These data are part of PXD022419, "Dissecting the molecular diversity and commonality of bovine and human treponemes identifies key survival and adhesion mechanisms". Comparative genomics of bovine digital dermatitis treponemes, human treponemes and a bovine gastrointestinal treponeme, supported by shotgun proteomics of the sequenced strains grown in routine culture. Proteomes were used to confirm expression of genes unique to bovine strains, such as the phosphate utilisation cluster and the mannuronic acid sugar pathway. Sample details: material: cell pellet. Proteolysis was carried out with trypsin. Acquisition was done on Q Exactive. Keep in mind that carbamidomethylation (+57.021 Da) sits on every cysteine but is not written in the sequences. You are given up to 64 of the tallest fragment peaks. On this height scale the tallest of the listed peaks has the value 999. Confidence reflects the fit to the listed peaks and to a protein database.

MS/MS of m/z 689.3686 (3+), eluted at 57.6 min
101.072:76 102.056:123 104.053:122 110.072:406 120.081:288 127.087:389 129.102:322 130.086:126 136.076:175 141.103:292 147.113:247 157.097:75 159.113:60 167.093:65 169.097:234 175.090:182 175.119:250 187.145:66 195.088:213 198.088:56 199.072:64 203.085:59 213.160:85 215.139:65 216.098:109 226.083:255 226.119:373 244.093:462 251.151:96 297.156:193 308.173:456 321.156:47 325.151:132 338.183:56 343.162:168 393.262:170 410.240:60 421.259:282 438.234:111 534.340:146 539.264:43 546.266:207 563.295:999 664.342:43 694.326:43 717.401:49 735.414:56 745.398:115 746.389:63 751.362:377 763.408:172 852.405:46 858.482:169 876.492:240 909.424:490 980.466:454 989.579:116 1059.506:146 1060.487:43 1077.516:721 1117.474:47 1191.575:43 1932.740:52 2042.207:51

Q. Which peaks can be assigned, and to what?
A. 563.295 y4; 1077.516 y10; 909.424 y8; 244.093 b2; 308.173 int. IGH; 980.466 y9; 110.072 imm(H); 751.362 y6; 226.119 int. PQ; 141.103 int. PA-CO; 421.259 int. IIGH; 226.083 b2-H2O; 175.119 y1; 876.492 b8; 169.097 int. PA; 195.088 int. GH; 546.266 y4-NH3; 136.076 imm(Y); 763.408 b7; 858.482 b8-H2O; 343.162 b3; 1059.506 y10-H2O; 325.151 b3-H2O; 102.056 a1; 104.053 imm(M); 989.579 b9; 745.398 b7-H2O; 438.234 b4-H2O; 216.098 a2; 251.151 int. HL; 213.160 int. VI; 101.072 imm(Q); 167.093 int. GH-CO; 746.389 b7-NH3; 735.414 a7; 338.183 y2; 321.156 y2-NH3; 852.405 y7; 1060.487 y10-NH3; 539.264 y10++

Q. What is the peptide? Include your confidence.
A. ENVIIGHLIPAGTGMPQYR
Assignment confidence: confident

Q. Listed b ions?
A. b2, b3, b7, b8 and b9.

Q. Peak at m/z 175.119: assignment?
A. That's y1 at m/z 175.119, in other words the last residue (R), charge 1+.

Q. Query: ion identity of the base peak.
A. It is y4 at m/z 563.295: the last 4 residues (PQYR), charge 1+.